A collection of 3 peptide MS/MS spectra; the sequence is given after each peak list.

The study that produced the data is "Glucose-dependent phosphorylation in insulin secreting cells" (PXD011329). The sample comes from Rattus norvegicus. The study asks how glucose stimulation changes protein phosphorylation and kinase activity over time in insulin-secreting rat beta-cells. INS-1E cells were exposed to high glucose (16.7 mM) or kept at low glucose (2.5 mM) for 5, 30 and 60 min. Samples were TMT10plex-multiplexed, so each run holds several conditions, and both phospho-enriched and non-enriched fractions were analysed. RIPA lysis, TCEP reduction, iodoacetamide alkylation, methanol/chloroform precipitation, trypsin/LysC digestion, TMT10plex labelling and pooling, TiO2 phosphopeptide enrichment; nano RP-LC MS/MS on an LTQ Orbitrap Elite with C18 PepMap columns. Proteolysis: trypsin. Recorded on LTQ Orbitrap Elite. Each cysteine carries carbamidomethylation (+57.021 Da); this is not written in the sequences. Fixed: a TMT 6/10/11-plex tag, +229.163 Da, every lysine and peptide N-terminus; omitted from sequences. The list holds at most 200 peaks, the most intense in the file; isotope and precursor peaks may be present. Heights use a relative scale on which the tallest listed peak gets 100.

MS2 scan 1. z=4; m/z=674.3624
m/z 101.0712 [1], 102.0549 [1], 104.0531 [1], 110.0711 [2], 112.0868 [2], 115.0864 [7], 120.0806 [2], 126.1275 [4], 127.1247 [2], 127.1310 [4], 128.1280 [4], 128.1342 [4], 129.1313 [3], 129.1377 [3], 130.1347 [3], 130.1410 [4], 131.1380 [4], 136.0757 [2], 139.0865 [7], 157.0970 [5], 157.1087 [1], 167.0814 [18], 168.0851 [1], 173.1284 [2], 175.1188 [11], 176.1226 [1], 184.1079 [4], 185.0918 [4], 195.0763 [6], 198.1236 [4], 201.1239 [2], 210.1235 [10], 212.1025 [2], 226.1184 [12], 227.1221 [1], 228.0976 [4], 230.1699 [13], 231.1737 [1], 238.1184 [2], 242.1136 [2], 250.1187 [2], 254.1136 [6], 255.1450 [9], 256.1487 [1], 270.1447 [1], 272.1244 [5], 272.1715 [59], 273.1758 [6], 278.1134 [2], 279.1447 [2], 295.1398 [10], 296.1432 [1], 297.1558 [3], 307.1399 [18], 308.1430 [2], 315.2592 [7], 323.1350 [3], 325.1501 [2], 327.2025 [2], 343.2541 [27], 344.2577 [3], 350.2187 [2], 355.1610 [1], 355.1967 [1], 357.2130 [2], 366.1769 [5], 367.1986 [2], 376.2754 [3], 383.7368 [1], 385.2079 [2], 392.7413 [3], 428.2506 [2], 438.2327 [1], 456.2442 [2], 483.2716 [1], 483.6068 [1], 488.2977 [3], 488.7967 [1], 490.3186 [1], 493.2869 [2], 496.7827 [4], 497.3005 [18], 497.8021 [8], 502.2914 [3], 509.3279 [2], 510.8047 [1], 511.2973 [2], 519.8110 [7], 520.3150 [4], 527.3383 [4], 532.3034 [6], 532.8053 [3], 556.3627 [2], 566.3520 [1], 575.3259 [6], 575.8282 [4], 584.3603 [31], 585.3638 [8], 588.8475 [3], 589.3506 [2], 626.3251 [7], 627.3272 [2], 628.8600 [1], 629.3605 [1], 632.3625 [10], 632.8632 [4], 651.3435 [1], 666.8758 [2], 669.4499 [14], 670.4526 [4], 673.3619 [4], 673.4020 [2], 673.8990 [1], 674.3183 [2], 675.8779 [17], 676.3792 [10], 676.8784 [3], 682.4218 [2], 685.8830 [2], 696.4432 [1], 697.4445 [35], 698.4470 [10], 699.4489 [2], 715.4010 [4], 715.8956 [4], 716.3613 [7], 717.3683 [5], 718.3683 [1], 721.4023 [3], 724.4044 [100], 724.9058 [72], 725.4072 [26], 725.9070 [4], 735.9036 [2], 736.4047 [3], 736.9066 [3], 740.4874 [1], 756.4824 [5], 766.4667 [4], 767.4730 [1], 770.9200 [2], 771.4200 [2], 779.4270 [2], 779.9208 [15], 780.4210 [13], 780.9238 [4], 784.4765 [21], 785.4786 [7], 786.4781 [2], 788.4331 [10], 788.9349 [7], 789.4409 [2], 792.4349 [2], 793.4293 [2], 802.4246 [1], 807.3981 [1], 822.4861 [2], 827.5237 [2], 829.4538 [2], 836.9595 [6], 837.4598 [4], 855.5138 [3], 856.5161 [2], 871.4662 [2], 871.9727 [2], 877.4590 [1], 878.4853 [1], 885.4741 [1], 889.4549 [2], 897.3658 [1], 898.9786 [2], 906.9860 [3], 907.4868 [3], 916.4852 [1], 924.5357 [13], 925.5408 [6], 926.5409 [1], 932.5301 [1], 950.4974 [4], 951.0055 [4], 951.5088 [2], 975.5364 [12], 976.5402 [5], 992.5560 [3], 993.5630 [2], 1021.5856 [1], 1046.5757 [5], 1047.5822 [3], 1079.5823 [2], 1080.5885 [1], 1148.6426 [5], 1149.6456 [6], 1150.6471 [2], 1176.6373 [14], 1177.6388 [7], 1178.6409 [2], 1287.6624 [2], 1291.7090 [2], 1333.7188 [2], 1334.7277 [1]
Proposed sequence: LPSGLSAS(+79.97)PQPSSIAPLRPQEPR, very strong, 99%
Cleavages seen: 16 of 22
Organism: Rattus norvegicus
Fragment matches: {"724.4044": "y13^2+", "724.9058": "y13^2+ 13C", "272.1715": "y2", "697.4445": "b5", "584.3603": "b4", "343.2541": "b1", "725.4072": "y13^2+ 13C2", "784.4765": "b6", "167.0814": "internal-PS-H2O", "779.9208": "y14-NH3^2+", "669.4499": "a5", "230.1699": "whole tag", "924.5357": "b8-H3PO4", "780.4210": "y14-NH3^2+ 13C", "226.1184": "internal-PQ", "975.5364": "y8-NH3", "175.1188": "y1", "788.4331": "y14^2+", "698.4470": "b5 13C", "632.3625": "y11^2+", "255.1450": "y2-NH3", "585.3638": "b4 13C", "785.4786": "b6 13C", "626.3251": "y5", "315.2592": "a1", "788.9349": "y14^2+ 13C", "254.1136": "internal-PSS-H2O", "836.9595": "y15^2+", "273.1758": "y2 13C", "532.3034": "y9^2+", "925.5408": "b8-H3PO4 13C", "1149.6456": "b10-H3PO4", "272.1244": "internal-PSS", "157.0970": "internal-PS-CO", "756.4824": "a6", "1046.5757": "y9-NH3", "976.5402": "y8-NH3 13C", "766.4667": "b6-H2O", "128.1342": "tag reporter", "632.8632": "y11^2+ 13C", "715.8956": "y13-NH3^2+", "198.1236": "internal-PQ-CO", "670.4526": "a5 13C", "837.4598": "y15^2+ 13C", "128.1280": "tag reporter", "131.1380": "tag reporter", "130.1410": "tag reporter", "185.0918": "internal-PS", "725.9070": "y13^2+ 13C3", "527.3383": "b3", "780.9238": "y14-NH3^2+ 13C2", "950.4974": "y18-H3PO4^2+", "496.7827": "y8^2+", "951.0055": "y18-H3PO4^2+ 13C", "715.4010": "y13-H2O^2+", "126.1275": "tag reporter", "127.1310": "tag reporter", "992.5560": "y8", "129.1313": "tag reporter", "855.5138": "b7", "344.2577": "b1 13C", "588.8475": "y10^2+", "129.1377": "tag reporter", "1047.5822": "y9-NH3 13C", "532.8053": "y9^2+ 13C", "907.4868": "y17-H3PO4^2+ 13C", "906.9860": "y17-H3PO4^2+", "130.1347": "tag reporter", "721.4023": "internal-PLRPQE", "779.4270": "y14-H2O^2+", "127.1247": "tag reporter", "385.2079": "internal-PSSI", "871.4662": "y16-H3PO4^2+", "789.4409": "y14^2+ 13C2", "1150.6471": "b10-H3PO4 13C", "589.3506": "y10^2+ 13C", "871.9727": "y16-H3PO4^2+ 13C", "627.3272": "y5 13C", "951.5088": "y18-H3PO4^2+ 13C2", "699.4489": "b5 13C2", "456.2442": "internal-PSSIA", "242.1136": "internal-PSG", "112.0868": "imm. R-NH3", "173.1284": "internal-LS-CO", "993.5630": "y8 13C", "856.5161": "b7 13C", "786.4781": "b6 13C2", "201.1239": "internal-LS", "1333.7188": "b12-H3PO4", "556.3627": "a4", "666.8758": "y12-H2O^2+", "509.3279": "b3-H2O", "827.5237": "a7", "168.0851": "internal-PS-H2O 13C", "767.4730": "b6-H2O 13C", "355.1967": "internal-PSGL", "102.0549": "imm. E", "355.1610": "internal-PQE", "227.1221": "internal-PQ 13C", "101.0712": "imm. Q", "566.3520": "b4-H2O", "231.1737": "whole tag 13C", "483.6068": "y13^3+ 13C", "1021.5856": "b9-H3PO4", "1334.7277": "b12-H3PO4 13C", "176.1226": "y1 13C", "878.4853": "y7-NH3", "926.5409": "b8-H3PO4 13C2", "483.2716": "y13^3+", "157.1087": "y1-H2O", "256.1487": "y2-NH3 13C"}

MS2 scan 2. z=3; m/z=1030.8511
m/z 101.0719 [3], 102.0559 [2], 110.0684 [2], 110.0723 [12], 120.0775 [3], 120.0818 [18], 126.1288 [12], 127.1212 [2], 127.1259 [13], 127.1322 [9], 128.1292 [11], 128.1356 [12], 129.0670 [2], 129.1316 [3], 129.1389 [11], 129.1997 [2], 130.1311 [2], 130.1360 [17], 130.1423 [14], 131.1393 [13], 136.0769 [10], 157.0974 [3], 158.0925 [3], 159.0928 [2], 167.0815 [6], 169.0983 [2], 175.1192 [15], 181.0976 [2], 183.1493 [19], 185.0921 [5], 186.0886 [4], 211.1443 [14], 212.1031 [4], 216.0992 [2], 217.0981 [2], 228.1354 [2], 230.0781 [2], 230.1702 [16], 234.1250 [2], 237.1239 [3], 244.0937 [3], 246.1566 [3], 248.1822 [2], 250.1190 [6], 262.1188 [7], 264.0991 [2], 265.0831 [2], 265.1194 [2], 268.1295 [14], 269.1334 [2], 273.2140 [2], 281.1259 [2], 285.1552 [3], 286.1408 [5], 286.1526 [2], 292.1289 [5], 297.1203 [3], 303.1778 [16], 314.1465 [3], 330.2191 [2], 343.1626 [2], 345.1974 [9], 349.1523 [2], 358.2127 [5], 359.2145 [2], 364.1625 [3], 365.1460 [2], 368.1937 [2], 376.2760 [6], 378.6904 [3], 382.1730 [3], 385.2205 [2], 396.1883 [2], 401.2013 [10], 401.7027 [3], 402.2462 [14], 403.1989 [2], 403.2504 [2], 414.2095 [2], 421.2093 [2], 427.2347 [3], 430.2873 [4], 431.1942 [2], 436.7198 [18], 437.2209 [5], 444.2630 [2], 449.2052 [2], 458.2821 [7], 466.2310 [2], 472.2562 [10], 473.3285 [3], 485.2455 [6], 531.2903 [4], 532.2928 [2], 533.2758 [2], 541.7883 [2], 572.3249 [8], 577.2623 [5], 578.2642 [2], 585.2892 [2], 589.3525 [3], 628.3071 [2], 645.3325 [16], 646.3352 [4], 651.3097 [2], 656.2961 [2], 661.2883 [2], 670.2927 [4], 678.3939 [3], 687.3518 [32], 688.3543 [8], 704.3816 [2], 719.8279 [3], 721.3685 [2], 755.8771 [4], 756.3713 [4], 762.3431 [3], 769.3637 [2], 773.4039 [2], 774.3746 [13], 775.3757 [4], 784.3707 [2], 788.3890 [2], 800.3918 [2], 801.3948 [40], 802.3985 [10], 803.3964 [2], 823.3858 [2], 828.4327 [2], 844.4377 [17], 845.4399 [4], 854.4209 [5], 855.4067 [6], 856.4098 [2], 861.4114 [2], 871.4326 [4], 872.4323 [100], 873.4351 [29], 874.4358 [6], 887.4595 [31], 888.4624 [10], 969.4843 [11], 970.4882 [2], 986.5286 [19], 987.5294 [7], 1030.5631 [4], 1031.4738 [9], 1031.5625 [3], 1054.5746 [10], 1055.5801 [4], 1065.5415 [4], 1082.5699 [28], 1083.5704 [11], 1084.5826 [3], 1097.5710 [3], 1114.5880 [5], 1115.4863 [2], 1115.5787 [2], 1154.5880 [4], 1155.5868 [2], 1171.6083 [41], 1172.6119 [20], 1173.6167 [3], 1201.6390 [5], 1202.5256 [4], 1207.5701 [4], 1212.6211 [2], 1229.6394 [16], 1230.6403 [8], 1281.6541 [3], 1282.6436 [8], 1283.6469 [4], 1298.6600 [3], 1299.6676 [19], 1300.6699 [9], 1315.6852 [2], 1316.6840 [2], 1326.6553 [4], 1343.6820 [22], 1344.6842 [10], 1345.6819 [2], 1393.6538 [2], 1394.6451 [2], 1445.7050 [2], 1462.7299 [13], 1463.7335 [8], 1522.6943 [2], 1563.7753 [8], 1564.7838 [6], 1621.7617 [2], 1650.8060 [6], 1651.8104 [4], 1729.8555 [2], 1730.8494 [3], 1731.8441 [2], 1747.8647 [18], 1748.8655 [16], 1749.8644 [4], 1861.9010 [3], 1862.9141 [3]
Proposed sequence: DINDNAPIFNPSTYQGQVLENEVGAR, very strong, 99%
Cleavages seen: 25 of 25
Organism: Rattus norvegicus
Fragment matches: {"872.4323": "b6", "1171.6083": "y11", "801.3948": "b5", "687.3518": "b4", "887.4595": "y8", "873.4351": "b6 13C", "1082.5699": "b8", "1343.6820": "b10", "1172.6119": "y11 13C", "183.1493": "internal-PI-CO", "1299.6676": "y12", "986.5286": "y9", "120.0818": "imm. F", "1747.8647": "y16", "130.1360": "tag reporter", "844.4377": "a6", "1229.6394": "b9", "303.1778": "y3", "645.3325": "y6", "230.1702": "whole tag", "1748.8655": "y16 13C", "175.1192": "y1", "402.2462": "y4", "211.1443": "internal-PI", "268.1295": "internal-PST-H2O", "130.1423": "tag reporter", "127.1259": "tag reporter", "1462.7299": "y13", "774.3746": "y7", "131.1393": "tag reporter", "128.1356": "tag reporter", "126.1288": "tag reporter", "128.1292": "tag reporter", "1083.5704": "b8 13C", "969.4843": "b7", "129.1389": "tag reporter", "136.0769": "imm. Y", "1344.6842": "b10 13C", "802.3985": "b5 13C", "888.4624": "y8 13C", "472.2562": "internal-PIFN", "1054.5746": "a8", "345.1974": "b1", "1300.6699": "y12 13C", "127.1322": "tag reporter", "572.3249": "b3", "1463.7335": "y13 13C", "1230.6403": "b9 13C", "1282.6436": "y12-NH3", "1563.7753": "y14", "688.3543": "b4 13C", "458.2821": "b2", "987.5294": "y9 13C", "262.1188": "internal-FN", "855.4067": "b6-NH3", "1650.8060": "y15", "1564.7838": "y14 13C", "874.4358": "b6 13C2", "167.0815": "internal-PS-H2O", "1114.5880": "y10", "185.0921": "internal-PS", "577.2623": "internal-PSTYQ", "854.4209": "b6-H2O", "358.2127": "internal-PIF", "1201.6390": "a9", "292.1289": "internal-YQ", "286.1408": "internal-PST", "756.3713": "y7-H2O", "646.3352": "y6 13C", "1065.5415": "b8-NH3", "1154.5880": "y11-NH3", "1326.6553": "b10-NH3", "212.1031": "internal-NP", "1651.8104": "y15 13C", "845.4399": "a6 13C", "531.2903": "y5", "186.0886": "internal-NA", "775.3757": "y7 13C", "1749.8644": "y16 13C2", "1283.6469": "y12-NH3 13C", "1055.5801": "a8 13C", "430.2873": "a2", "1173.6167": "y11 13C2", "1730.8494": "y16-NH3", "157.0974": "internal-VG", "1861.9010": "y17", "237.1239": "internal-TY-CO", "1862.9141": "y17 13C", "314.1465": "internal-QGQ", "244.0937": "internal-EN", "285.1552": "internal-GQV", "129.1316": "tag reporter", "1281.6541": "y12-H2O", "101.0719": "imm. Q", "246.1566": "y2", "158.0925": "y1-NH3", "378.6904": "y7-H2O^2+", "1084.5826": "b8 13C2", "578.2642": "internal-PSTYQ 13C", "130.1311": "tag reporter", "1155.5868": "y11-NH3 13C", "773.4039": "a5", "286.1526": "y3-NH3", "349.1523": "internal-YQG", "1315.6852": "a10", "1345.6819": "b10 13C2", "628.3071": "y6-NH3", "385.2205": "y4-NH3", "265.1194": "internal-TY", "532.2928": "y5 13C", "359.2145": "internal-PIF 13C", "1212.6211": "b9-NH3", "1729.8555": "y16-H2O", "169.0983": "internal-AP", "856.4098": "b6-NH3 13C", "343.1626": "internal-IND", "102.0559": "imm. E", "1445.7050": "y13-NH3", "269.1334": "internal-PST-H2O 13C", "129.0670": "internal-GA", "1316.6840": "a10 13C", "784.3707": "b5-NH3", "127.1212": "tag reporter", "1731.8441": "y16-NH3 13C", "449.2052": "internal-PSTY", "216.0992": "internal-EN-CO", "970.4882": "b7 13C", "230.0781": "internal-ND", "803.3964": "b5 13C2", "403.2504": "y4 13C", "234.1250": "internal-FN-CO", "228.1354": "internal-IN"}

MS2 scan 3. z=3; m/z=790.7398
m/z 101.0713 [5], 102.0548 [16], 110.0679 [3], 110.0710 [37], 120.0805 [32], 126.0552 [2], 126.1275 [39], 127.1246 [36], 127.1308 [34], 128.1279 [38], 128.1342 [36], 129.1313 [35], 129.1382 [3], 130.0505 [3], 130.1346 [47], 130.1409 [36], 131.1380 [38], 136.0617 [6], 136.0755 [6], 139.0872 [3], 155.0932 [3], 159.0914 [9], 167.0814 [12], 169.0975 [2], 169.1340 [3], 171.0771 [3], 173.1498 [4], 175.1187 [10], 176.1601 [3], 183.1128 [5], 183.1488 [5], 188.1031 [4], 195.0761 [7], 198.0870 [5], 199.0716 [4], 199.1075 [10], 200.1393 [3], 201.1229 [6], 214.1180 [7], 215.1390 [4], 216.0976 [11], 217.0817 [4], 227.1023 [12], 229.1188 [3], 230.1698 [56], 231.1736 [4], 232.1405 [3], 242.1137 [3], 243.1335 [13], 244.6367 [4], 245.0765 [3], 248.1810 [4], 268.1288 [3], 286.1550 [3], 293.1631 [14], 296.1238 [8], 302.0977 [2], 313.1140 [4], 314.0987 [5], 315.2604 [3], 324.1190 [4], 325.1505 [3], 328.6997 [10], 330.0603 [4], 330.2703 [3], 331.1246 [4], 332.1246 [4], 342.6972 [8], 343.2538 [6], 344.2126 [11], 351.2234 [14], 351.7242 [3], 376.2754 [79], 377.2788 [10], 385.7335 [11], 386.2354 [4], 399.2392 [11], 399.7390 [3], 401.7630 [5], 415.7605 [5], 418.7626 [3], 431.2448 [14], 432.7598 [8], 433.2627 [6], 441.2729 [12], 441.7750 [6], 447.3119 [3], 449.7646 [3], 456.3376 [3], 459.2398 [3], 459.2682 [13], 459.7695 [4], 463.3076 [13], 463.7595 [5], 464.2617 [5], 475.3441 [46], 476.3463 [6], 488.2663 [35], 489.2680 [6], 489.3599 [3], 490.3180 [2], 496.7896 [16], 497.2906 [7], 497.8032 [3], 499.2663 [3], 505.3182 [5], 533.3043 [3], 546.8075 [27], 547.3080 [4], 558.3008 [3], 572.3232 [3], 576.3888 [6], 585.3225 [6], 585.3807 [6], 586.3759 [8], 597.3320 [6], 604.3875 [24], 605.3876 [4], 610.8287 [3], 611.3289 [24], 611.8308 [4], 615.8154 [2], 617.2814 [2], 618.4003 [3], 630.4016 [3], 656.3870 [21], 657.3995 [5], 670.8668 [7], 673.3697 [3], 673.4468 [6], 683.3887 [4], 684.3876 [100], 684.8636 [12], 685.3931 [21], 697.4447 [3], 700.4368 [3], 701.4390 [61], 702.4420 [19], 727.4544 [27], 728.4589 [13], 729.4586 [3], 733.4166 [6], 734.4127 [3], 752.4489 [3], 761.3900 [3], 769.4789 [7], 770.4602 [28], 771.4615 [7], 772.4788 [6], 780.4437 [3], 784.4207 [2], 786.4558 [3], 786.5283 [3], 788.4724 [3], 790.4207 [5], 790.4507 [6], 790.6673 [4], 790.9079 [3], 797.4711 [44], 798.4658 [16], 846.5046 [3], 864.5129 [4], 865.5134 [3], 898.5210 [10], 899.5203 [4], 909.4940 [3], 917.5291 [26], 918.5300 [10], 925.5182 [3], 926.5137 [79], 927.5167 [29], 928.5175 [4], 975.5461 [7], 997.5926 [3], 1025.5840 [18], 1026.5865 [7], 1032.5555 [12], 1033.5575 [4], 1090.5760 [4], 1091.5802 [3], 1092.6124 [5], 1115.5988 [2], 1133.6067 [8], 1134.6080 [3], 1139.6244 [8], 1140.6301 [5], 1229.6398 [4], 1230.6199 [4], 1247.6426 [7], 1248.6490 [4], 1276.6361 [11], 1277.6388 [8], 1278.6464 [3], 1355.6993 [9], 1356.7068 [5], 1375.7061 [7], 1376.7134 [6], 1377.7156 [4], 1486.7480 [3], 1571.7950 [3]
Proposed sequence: NSGPVLEVNTDFS(+79.97)PEVK, very strong, 99%
Cleavages seen: 14 of 16
Organism: Rattus norvegicus
Fragment matches: {"684.3876": "b5", "376.2754": "y1", "926.5137": "b7", "701.4390": "y4", "230.1698": "whole tag", "130.1346": "tag reporter", "475.3441": "y2", "797.4711": "b6", "126.1275": "tag reporter", "131.1380": "tag reporter", "128.1279": "tag reporter", "130.1409": "tag reporter", "127.1246": "tag reporter", "128.1342": "tag reporter", "488.2663": "b3", "129.1313": "tag reporter", "127.1308": "tag reporter", "120.0805": "imm. F", "927.5167": "b7 13C", "770.4602": "y5-H3PO4", "917.5291": "y6-H3PO4", "604.3875": "y3", "685.3931": "b5 13C", "702.4420": "y4 13C", "1025.5840": "b8", "102.0548": "imm. E", "351.2234": "y4^2+", "431.2448": "b2", "459.2682": "y6-H3PO4^2+", "243.1335": "internal-LE", "227.1023": "internal-PE", "441.2729": "internal-VLEV", "1032.5555": "y7-H3PO4", "385.7335": "y5-H3PO4^2+", "344.2126": "b1", "216.0976": "internal-NT", "377.2788": "y1 13C", "199.1075": "internal-PE-CO", "918.5300": "y6-H3PO4 13C", "898.5210": "a7", "1355.6993": "b11", "586.3759": "y3-H2O", "1139.6244": "b9", "1133.6067": "y8-H3PO4", "214.1180": "internal-VN", "1247.6426": "y9-H3PO4", "769.4789": "a6", "1026.5865": "b8 13C", "771.4615": "y5-H3PO4 13C", "585.3225": "b4", "476.3463": "y2 13C", "201.1229": "internal-EV-CO", "489.2680": "b3 13C", "1356.7068": "b11 13C", "198.0870": "internal-NT-H2O", "1140.6301": "b9 13C", "217.0817": "internal-TD", "313.1140": "internal-NTD-H2O", "331.1246": "internal-NTD", "231.1736": "whole tag 13C", "928.5175": "b7 13C2", "1248.6490": "y9-H3PO4 13C", "199.0716": "internal-TD-H2O", "605.3876": "y3 13C", "899.5203": "a7 13C", "215.1390": "internal-LE-CO", "459.7695": "y6-H3PO4^2+ 13C", "1033.5575": "y7-H3PO4 13C", "386.2354": "y5-H3PO4^2+ 13C", "188.1031": "internal-NT-CO", "229.1188": "internal-EV", "351.7242": "y4^2+ 13C", "1571.7950": "b13-H3PO4", "129.1382": "tag reporter", "780.4437": "b6-NH3", "997.5926": "a8", "909.4940": "b7-NH3", "242.1137": "internal-SGP", "1134.6080": "y8-H3PO4 13C"}